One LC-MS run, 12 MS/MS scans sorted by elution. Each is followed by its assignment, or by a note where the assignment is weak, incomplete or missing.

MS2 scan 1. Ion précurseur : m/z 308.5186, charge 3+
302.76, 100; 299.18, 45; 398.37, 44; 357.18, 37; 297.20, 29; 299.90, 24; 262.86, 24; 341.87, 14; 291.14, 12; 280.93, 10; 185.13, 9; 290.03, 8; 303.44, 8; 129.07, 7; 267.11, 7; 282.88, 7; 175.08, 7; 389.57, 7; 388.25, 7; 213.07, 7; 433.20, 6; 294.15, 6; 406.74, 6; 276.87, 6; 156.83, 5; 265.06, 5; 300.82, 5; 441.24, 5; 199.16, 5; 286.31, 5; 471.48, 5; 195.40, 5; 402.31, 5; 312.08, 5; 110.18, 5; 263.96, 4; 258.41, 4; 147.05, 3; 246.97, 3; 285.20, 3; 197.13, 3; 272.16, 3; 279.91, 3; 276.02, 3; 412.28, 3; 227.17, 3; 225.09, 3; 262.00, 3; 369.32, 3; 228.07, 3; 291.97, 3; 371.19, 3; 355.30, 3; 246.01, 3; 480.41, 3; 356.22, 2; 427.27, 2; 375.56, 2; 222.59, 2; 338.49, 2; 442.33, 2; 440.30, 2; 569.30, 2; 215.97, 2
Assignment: KLLQEHR
Posterior probability: 0.90
Source protein: Phosphoglucomutase (HNR31_001492, A0A7W0BZR6)
Residues: 22-28
Organism: Thermaerobacillus caldiproteolyticus
Fragment ions:
175.08 y(1)
302.76 prec-H2O+++
312.08 y(2)
341.87 y(5)++
355.30 b(3)
398.37 y(6)++
441.24 y(3)
569.30 y(4)

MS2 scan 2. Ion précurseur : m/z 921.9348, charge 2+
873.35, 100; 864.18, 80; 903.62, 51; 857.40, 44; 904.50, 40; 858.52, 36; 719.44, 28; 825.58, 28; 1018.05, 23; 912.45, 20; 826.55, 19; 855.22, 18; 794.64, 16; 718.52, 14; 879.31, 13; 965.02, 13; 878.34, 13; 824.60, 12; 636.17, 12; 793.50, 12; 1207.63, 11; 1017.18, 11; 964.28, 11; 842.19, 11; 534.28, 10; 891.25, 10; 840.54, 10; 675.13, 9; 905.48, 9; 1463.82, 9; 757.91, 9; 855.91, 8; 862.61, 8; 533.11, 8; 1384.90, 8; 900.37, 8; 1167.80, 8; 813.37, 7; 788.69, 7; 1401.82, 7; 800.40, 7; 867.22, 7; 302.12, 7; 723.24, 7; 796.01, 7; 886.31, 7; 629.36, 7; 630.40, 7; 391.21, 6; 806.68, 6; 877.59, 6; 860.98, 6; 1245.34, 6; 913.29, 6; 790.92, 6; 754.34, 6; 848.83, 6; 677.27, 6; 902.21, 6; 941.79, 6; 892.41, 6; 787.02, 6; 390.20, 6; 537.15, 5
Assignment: not identified

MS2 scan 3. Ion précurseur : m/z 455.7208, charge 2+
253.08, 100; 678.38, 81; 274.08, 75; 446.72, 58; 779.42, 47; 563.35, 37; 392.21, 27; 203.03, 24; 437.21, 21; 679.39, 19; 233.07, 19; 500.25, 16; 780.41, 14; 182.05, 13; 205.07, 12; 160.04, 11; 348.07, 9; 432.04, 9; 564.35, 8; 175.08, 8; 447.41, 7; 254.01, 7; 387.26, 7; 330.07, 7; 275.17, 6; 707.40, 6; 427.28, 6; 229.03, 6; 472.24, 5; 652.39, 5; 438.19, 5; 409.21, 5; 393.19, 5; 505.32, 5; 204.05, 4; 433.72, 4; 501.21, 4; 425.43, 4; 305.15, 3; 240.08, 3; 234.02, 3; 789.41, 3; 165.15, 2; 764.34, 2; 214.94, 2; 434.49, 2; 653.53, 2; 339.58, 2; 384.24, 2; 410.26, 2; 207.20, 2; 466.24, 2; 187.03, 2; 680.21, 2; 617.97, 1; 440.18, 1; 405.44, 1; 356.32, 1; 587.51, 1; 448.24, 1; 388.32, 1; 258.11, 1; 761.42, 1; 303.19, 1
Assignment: unidentified

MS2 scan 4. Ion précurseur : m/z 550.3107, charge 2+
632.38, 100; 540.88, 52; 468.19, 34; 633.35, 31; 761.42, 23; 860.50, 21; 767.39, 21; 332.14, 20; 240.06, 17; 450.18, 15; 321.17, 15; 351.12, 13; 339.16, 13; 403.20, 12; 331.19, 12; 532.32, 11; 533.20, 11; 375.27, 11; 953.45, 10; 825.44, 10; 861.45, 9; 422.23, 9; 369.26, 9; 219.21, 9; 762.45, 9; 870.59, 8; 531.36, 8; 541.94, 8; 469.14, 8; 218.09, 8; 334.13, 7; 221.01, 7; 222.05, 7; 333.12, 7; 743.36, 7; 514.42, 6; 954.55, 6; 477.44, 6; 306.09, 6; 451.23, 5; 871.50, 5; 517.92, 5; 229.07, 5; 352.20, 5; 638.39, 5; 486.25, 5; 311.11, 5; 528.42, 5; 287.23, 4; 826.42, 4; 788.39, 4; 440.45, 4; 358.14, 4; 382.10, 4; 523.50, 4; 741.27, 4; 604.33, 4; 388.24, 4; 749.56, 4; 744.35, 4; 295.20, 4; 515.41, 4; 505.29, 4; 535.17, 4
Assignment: [-17.0265]-QKVEPFIQK
Posterior probability: 0.98
Source protein: Peroxiredoxin (HNR31_002267, A0A7V9Z7I8)
Residues: 105-113
Organism: Thermaerobacillus caldiproteolyticus
Fragment ions:
222.05 b(2)-H2O
240.06 b(2)
311.11 a(3)
321.17 b(3)-H2O
339.16 b(3)
388.24 y(3)
450.18 b(4)-H2O
468.19 b(4)
469.14 b(4) M+1
540.88 prec-H2O++
632.38 y(5)
633.35 y(5) M+1
743.36 y(6)-H2O
761.42 y(6)
762.45 y(6) M+1
825.44 b(7)
826.42 b(7) M+1
860.50 y(7)
861.45 y(7) M+1
953.45 b(8)
954.55 b(8) M+1

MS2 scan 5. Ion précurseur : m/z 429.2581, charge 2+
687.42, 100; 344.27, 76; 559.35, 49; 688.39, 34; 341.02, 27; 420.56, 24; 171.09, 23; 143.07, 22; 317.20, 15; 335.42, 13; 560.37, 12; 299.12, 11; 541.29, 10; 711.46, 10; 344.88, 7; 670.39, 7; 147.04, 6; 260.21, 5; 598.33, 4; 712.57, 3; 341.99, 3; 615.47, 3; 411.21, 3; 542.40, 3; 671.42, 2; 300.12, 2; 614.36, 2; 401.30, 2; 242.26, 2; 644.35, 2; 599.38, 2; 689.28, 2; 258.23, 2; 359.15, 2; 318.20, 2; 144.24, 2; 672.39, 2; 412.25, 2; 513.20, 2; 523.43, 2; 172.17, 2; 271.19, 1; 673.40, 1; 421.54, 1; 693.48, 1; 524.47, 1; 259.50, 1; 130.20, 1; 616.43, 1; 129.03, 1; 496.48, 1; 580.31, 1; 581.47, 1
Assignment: GLQELGLK
Posterior probability: 0.90
Source protein: Oligopeptide transport system substrate-binding protein (HNR31_001697, A0A7W0BXU7)
Residues: 379-386
Organism: Thermaerobacillus caldiproteolyticus
Fragment ions:
143.07 a(2)
147.04 y(1)
171.09 b(2)
242.26 y(2)-H2O
260.21 y(2)
299.12 b(3)
317.20 y(3)
335.42 y(6)-H2O++
344.27 y(6)++
411.21 b(4)-NH3
420.56 prec-H2O++
541.29 b(5)
559.35 y(5)
560.37 y(5) M+1
598.33 b(6)
599.38 b(6) M+1
670.39 y(6)-NH3
671.42 y(6)-NH3 M+1
687.42 y(6)
688.39 y(6) M+1
711.46 b(7)
712.57 b(7) M+1

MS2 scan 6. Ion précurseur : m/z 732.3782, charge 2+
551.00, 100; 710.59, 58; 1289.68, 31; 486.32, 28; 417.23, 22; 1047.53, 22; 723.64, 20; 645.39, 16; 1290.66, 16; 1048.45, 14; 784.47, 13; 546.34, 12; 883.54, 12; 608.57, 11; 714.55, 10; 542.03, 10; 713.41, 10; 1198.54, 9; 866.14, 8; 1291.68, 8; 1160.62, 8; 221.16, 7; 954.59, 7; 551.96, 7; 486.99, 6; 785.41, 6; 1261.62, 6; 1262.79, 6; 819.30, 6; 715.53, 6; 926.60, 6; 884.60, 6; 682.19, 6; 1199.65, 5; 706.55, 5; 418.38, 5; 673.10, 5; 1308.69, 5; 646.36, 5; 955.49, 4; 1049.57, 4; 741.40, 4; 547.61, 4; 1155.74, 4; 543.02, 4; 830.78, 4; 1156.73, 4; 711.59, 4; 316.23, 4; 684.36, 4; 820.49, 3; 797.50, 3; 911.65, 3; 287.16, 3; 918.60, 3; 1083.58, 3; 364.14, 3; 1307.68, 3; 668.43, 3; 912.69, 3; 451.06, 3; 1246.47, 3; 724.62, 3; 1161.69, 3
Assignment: TFDEAVRVEIER
Posterior probability: 0.99
Source protein: Amidohydrolase (HNR31_001580, A0A7W0C050)
Residues: 261-272
Organism: Thermaerobacillus caldiproteolyticus
Fragment ions:
221.16 a(2)
287.16 y(2)-NH3
364.14 b(3)
417.23 y(3)
418.38 y(3) M+1
486.32 y(8)++
542.03 y(9)-H2O++
546.34 y(4)
551.00 y(9)++
608.57 y(10)++
645.39 y(5)
646.36 y(5) M+1
723.64 prec-H2O++
784.47 y(6)-NH3
785.41 y(6)-NH3 M+1
819.30 b(7)
820.49 b(7) M+1
883.54 y(7)-NH3
884.60 y(7)-NH3 M+1
918.60 b(8)
954.59 y(8)-NH3
955.49 y(8)-NH3 M+1
1047.53 b(9)
1048.45 b(9) M+1
1083.58 y(9)-NH3
1160.62 b(10)
1161.69 b(10) M+1
1198.54 y(10)-NH3
1199.65 y(10)-NH3 M+1
1261.62 a(11)
1289.68 b(11)
1290.66 b(11) M+1

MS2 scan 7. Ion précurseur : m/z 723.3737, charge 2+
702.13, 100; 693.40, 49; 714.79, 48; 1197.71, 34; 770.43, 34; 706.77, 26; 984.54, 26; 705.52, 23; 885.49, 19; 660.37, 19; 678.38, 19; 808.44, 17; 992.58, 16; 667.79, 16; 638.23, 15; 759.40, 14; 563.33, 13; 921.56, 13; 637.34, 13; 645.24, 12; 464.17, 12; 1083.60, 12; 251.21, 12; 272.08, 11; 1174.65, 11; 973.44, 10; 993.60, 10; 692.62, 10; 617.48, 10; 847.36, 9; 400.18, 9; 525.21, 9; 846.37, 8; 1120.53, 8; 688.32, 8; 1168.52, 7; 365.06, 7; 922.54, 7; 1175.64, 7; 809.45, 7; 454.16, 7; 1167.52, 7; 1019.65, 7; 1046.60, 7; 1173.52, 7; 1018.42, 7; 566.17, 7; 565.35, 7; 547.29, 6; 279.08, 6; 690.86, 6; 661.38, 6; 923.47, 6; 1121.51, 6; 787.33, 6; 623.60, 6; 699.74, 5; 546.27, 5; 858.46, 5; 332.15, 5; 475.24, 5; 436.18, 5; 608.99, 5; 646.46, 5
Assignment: none found

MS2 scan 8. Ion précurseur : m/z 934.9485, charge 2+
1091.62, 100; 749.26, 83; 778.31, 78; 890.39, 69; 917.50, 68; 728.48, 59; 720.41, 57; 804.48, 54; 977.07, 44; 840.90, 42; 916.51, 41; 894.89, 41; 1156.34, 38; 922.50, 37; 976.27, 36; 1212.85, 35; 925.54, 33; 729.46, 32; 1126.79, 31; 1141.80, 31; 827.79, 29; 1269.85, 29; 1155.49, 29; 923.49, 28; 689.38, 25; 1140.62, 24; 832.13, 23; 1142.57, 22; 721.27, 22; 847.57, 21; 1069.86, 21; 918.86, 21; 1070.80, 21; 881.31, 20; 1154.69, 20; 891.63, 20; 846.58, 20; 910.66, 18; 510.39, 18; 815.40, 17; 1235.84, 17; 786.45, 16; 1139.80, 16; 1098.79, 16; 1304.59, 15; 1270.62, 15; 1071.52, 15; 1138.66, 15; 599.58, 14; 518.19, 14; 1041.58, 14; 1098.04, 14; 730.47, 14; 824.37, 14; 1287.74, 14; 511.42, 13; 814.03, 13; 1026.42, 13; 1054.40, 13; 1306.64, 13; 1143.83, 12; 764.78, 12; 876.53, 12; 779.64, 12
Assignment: none found

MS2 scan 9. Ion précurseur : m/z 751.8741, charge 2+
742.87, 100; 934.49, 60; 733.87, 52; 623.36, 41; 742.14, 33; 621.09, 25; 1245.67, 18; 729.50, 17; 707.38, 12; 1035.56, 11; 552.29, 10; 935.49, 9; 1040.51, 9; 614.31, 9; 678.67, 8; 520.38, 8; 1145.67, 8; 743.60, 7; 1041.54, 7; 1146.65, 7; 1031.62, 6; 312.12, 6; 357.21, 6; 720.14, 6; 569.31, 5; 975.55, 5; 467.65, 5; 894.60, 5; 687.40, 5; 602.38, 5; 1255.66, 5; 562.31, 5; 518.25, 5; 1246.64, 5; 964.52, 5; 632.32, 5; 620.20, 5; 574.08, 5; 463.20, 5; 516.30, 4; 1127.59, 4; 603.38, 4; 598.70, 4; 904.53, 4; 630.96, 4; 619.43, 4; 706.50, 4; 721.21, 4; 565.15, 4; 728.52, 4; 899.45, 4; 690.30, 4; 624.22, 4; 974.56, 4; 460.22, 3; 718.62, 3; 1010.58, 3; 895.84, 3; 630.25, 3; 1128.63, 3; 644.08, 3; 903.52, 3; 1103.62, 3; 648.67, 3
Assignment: QEPLTPFQVC[+57.0215]QR
Posterior probability: 0.85
Source protein: Glyoxylase-like metal-dependent hydrolase (Beta-lactamase superfamily II) (HNR31_000099, A0A7V9Z3F3)
Residues: 263-274
Organism: Thermaerobacillus caldiproteolyticus
Fragment ions:
463.20 y(3)
518.25 y(8)++
552.29 b(5)-NH3
562.31 y(4)
569.31 b(5)
614.31 y(10)-H2O++
623.36 y(10)++
690.30 y(5)
742.87 prec-H2O++
934.49 y(7)
935.49 y(7) M+1
1035.56 y(8)
1040.51 b(9)
1041.54 b(9) M+1
1245.67 y(10)
1246.64 y(10) M+1

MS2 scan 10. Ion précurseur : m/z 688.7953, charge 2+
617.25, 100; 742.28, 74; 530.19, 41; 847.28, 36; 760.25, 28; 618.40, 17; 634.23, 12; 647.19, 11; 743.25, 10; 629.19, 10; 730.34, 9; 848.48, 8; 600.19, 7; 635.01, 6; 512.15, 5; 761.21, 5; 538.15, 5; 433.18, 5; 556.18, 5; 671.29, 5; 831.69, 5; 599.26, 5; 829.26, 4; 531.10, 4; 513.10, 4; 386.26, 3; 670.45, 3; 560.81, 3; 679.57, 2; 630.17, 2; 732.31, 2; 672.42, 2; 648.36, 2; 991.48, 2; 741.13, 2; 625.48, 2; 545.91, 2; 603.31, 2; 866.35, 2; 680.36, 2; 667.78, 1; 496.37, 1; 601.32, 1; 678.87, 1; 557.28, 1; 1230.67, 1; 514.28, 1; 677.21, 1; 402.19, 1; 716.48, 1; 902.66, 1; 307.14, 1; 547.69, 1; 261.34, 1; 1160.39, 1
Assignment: unknown

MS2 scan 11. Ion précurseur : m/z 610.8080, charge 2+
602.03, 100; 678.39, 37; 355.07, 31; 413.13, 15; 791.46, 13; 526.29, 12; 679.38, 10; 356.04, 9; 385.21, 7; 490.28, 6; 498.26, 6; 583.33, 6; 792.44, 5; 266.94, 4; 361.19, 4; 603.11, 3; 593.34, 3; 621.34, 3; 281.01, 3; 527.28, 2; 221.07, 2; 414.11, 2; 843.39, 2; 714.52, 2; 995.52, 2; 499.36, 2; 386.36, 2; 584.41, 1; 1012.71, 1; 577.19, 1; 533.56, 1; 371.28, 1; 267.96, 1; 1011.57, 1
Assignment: QPGFLGMESVR
Posterior probability: 0.98
Source protein: Heme-degrading monooxygenase HmoA (HNR31_001517, A0A7W0BXP0)
Residues: 35-45
Organism: Thermaerobacillus caldiproteolyticus
Fragment ions:
361.19 y(3)
413.13 b(4)-NH3
414.11 b(4)-NH3 M+1
490.28 y(4)
498.26 y(9)++
526.29 b(5)-NH3
527.28 b(5)-NH3 M+1
583.33 b(6)-NH3
584.41 b(6)-NH3 M+1
602.03 prec-H2O++
621.34 y(5)
678.39 y(6)
679.38 y(6) M+1
791.46 y(7)
792.44 y(7) M+1
843.39 b(8)-NH3

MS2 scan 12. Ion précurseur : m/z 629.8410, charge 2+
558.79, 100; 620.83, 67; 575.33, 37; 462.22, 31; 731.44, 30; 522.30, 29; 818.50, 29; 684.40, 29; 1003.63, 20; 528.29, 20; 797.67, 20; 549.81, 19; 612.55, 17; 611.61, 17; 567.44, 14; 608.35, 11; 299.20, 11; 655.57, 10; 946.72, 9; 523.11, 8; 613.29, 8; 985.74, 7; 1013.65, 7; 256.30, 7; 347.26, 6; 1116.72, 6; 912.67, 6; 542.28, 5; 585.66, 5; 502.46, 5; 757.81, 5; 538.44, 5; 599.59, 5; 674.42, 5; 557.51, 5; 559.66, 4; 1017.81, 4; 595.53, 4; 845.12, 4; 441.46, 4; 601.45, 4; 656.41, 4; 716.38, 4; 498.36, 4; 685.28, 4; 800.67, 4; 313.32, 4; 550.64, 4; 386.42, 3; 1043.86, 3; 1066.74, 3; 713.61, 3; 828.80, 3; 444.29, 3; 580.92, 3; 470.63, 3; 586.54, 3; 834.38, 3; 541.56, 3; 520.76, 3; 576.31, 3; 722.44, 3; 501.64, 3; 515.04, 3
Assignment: none found

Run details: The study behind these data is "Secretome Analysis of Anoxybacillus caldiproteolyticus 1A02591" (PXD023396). Sample species: Thermaerobacillus caldiproteolyticus. Secreted proteases of a thermophilic deep-sea hydrothermal vent bacterium were surveyed to understand its role in organic nitrogen degradation. The strain was grown in casein medium and the culture supernatant proteome was analysed in a single run. The enzyme used for digestion was trypsin. Acquired on LTQ Orbitrap Elite with CID. MS2 resolution: low (0.5 m/z tolerance).